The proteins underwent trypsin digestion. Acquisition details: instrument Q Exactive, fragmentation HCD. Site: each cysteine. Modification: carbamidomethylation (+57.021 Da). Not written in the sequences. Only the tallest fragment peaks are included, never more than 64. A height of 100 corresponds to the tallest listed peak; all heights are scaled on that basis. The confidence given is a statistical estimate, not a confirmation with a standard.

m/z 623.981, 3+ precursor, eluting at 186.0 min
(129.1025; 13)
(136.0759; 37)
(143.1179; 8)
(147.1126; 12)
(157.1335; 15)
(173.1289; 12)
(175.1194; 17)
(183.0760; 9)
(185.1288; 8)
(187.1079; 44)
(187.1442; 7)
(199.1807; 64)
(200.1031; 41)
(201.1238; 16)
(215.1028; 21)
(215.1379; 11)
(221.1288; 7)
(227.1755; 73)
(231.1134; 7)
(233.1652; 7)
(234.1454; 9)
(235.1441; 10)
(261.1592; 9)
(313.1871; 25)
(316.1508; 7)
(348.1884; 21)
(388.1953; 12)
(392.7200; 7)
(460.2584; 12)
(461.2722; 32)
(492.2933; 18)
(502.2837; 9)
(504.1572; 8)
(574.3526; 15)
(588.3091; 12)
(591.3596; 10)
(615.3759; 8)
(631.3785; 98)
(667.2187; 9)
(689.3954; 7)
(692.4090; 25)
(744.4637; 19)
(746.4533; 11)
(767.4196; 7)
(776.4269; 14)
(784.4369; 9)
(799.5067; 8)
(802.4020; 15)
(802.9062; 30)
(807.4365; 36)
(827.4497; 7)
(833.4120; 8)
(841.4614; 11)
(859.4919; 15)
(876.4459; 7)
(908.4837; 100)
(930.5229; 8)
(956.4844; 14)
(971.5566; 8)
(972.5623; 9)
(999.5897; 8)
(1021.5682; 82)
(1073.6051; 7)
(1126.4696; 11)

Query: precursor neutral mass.
1868.921 Da, found by subtracting 1.00728 from the m/z and multiplying the difference by 3.

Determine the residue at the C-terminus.
Residue: lysine (K).

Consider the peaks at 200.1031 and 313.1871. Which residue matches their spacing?
The distance between the peaks is 113.0840, which fits the residue mass of leucine or isoleucine (L/I), 113.0841.

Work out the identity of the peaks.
{"147.11": "y1 +K", "234.15": "y2 +S", "348.19": "y3 +N", "461.27": "y4 +L", "574.35": "y5 +L", "631.38": "y6 +G", "744.46": "y7 +L", "859.49": "y8 +D", "930.52": "y9 +A", "200.10": "b2 +AQ", "313.19": "b3 +L", "460.26": "b4 +F", "1126.47": "b10", "129.10": "y1-H2O", "183.08": "b2-NH3", "136.08": "imm. Y"}

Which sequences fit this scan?
AQLFYDSDADLGLLNSK
Conf.: 0.99
Also possible: none found

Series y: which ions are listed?
y1, y2, y3, y4, y5, y6, y7, y8 and y9.

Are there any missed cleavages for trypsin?
Zero.

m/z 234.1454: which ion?
For m/z 234.1454, the assignment is y2: the last 2 residues (SK), charge 1+.